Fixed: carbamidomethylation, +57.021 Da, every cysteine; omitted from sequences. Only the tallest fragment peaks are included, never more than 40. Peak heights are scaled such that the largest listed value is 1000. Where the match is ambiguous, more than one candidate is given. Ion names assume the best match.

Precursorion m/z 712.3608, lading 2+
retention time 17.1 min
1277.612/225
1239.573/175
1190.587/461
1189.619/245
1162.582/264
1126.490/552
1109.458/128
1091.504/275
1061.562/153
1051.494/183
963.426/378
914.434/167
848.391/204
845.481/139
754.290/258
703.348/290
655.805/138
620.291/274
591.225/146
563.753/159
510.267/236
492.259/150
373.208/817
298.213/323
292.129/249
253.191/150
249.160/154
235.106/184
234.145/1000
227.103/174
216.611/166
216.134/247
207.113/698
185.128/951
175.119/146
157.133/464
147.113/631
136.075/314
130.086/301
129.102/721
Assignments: 234.145 y2, 129.102 y1-H2O, 207.113 a2, 147.113 y1, 1190.587 b12, 130.086 y1-NH3, 703.348 prec-H2O 2+, 1091.504 b11, 1162.582 a12, 292.129 b3, 216.134 y2-H2O, 1189.619 y12, 1277.612 b13, 235.106 b2, 1061.562 y10, 845.481 y8
Candidates, best first: {"SFGATDRPASTVSK": 0.99}
Modifications: none | Formula: C60H98N18O22 | Calculated monoisotopic mass: 1422.7103 Da | Precursor mass error: -2.3 ppm | Share of listed intensity explained: 47% | Backbone bonds with an ion: 7 of 13 | Measured neutral mass: 1422.707 Da | Stretches of unproven order: S1-F2, T5-D6, R7-T11
Probably co-isolated: LAIYDSNHHPEK (2+), giving 185.128 b2, 298.213 b3, 373.208 y3, 510.267 y4, 914.434 b8, 963.426 y8, 1051.494 b9, 1126.490 y9, 1239.573 y10

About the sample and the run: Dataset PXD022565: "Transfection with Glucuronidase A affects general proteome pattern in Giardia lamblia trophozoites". The sample originates from Giardia duodenalis assemblage B. Sample conditions: strain: WBC6; material: trophozoites; genotype: wild type (untransfected); medium: modified TYI-S-33. Digestion enzyme: trypsin. MS2 spectra: HCD, acquired on Q Exactive HF.